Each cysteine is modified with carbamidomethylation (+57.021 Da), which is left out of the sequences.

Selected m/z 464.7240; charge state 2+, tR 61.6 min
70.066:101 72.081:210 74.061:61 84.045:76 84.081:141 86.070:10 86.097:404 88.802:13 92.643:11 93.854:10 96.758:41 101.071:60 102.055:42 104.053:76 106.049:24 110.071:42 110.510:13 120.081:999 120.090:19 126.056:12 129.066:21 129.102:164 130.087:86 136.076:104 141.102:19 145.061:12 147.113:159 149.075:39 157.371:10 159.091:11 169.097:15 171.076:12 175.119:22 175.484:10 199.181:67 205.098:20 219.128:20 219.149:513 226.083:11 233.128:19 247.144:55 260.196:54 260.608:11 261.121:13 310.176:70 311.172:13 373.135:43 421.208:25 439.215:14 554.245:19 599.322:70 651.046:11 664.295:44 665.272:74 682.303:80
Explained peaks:
* 147.113 = y1
* 310.176 = y2
* 439.215 = y3
* 554.245 = y4
* 682.303 = y5
* 247.144 = b2
* 129.102 = y1-H2O
* 130.087 = y1-NH3
* 421.208 = y3-H2O
* 664.295 = y5-H2O
* 665.272 = y5-NH3
* 219.149 = a2
* 373.135 = int QDE
* 72.081 = imm V
* 84.045 = imm E-H2O
* 84.081 = imm K-NH3
* 101.071 = imm Q
* 102.055 = imm E
* 120.081 = imm F
* 136.076 = imm Y
Peptide: FVQDEYK
Assignment confidence: confident, 99%
Modified residues: none; Mass error: -0.4 ppm; Explained intensity: 69%; Bond coverage: 5 of 6; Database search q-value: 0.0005; Observed mass: 927.433 Da; Order taken from the database: F1-V2

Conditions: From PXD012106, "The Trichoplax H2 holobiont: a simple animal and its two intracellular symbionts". Origin (species): Trichoplax sp. H2. Recorded for this sample: material: whole animals. The digesting enzyme was trypsin. Measured on Q Exactive (HCD).